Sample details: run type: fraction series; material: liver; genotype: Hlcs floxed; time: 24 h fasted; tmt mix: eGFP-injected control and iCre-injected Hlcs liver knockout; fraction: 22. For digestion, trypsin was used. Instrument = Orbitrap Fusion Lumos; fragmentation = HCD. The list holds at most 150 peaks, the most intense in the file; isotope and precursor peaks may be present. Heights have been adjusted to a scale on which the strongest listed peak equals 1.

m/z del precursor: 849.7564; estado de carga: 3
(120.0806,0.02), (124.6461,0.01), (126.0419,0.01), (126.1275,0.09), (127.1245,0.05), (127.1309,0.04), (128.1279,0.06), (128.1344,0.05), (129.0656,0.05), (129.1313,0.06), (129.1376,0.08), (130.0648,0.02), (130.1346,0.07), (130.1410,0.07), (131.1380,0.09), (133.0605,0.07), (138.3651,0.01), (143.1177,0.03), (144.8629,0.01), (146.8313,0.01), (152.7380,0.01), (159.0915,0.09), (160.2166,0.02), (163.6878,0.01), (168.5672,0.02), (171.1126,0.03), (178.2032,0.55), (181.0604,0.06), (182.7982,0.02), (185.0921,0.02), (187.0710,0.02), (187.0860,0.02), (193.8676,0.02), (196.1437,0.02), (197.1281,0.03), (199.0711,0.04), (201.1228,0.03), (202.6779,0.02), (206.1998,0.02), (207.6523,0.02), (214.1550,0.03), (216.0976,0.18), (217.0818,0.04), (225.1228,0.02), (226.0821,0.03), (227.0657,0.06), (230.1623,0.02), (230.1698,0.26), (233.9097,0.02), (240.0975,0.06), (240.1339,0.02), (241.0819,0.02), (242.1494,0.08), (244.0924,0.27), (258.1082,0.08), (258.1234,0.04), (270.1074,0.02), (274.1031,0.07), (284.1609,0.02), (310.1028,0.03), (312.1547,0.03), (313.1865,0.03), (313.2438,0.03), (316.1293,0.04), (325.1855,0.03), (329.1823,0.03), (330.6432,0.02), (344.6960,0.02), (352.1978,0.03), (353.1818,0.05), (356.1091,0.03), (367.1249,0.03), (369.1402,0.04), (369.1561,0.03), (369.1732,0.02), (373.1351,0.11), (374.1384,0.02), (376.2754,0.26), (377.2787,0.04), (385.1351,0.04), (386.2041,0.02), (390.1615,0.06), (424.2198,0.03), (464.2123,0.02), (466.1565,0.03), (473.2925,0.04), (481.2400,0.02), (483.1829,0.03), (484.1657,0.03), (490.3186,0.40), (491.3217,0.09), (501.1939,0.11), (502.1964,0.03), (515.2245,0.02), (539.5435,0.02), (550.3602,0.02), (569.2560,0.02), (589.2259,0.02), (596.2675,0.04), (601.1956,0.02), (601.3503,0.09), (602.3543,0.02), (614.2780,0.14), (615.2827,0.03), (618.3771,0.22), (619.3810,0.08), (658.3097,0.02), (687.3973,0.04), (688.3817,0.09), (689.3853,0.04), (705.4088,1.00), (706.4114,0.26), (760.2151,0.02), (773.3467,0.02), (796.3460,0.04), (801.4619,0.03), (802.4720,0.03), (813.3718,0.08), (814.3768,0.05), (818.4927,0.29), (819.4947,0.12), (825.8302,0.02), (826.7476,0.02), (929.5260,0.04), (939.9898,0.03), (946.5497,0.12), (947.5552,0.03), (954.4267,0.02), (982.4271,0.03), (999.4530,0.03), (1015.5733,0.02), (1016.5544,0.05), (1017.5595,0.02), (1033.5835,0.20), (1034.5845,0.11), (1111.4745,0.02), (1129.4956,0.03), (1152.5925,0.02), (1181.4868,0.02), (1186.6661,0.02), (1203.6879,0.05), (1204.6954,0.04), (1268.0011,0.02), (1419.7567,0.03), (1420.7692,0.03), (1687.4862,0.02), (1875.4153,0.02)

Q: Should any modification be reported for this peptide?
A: Affirmative: a TMT 6/10/11-plex tag on K20.

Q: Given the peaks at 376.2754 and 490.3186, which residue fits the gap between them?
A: Gap of 114.0432 observed, consistent with residue mass 114.0429 for asparagine (N).

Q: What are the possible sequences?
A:
  DQEQLQAWESEGLSQISQNK[+229.1629], very high, 99%

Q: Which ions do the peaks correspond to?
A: 126.13: reporter ion, 127.12: reporter ion, 127.13: reporter ion, 128.13: reporter ion, 128.13: reporter ion, 129.13: reporter ion, 129.14: reporter ion, 130.13: reporter ion, 130.14: reporter ion, 131.14: reporter ion, 143.12: int. GL-28, 159.09: imm. W, 171.11: int. GL, 187.07: int. EG, 199.07: int. ES-18, 201.12: int. LS, 214.16: int. QL-28, 216.10: a(2), 217.08: int. ES, 226.08: b(2)-18, 227.07: b(2)-17, 230.17: whole tag, 240.10: int. QE-18, 242.15: int. QL, 244.09: b(2), 258.11: int. QE, 258.12: int. AW, 274.10: int. SEG, 313.19: int. LQA, 316.13: int. WE, 329.18: int. LSQ, 344.70: y(4)-17(2+), 356.11: b(3)-17, 373.14: b(3), 374.14: b(3) 13C, 376.28: y(1), 377.28: y(1) 13C, 386.20: int. GLSQ, 473.29: y(2)-17, 483.18: b(4)-18, 484.17: b(4)-17, 490.32: y(2), 491.32: y(2) 13C, 501.19: b(4), 502.20: b(4) 13C, 515.22: int. QAWE, 596.27: b(5)-18, 601.35: y(3)-17, 602.35: y(3)-17 13C, 614.28: b(5), 615.28: b(5) 13C, 618.38: y(3), 619.38: y(3) 13C, 687.40: y(4)-18, 688.38: y(4)-17, 689.39: y(4)-17 13C, 705.41: y(4), 706.41: y(4) 13C, 796.35: b(7)-17, 801.46: y(5)-17, 802.47: y(5)-17 13C, 813.37: b(7), 814.38: b(7) 13C, 818.49: y(5), 819.49: y(5) 13C, 929.53: y(6)-17, 946.55: y(6), 947.56: y(6) 13C, 982.43: b(8)-17, 999.45: b(8), 1015.57: y(7)-18, 1016.55: y(7)-17, 1017.56: y(7)-17 13C, 1033.58: y(7), 1034.58: y(7) 13C, 1111.47: b(9)-17, 1152.59: y(18)(2+), 1186.67: y(9)-17, 1203.69: y(9), 1204.70: y(9) 13C, 1419.76: y(11), 1420.77: y(11) 13C

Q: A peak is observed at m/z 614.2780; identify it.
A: m/z 614.2780: b(5), the first 5 residues (DQEQL), charge 1+.

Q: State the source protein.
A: UDP-N-acetylhexosamine pyrophosphorylase (Uap1, Q91YN5), residues 83 to 102.

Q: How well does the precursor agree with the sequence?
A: Compared with the calculated m/z (849.7557), the error amounts to +0.9 ppm.

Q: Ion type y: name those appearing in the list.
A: y1, y2, y3, y4, y5, y6, y7, y9, y11 and y18.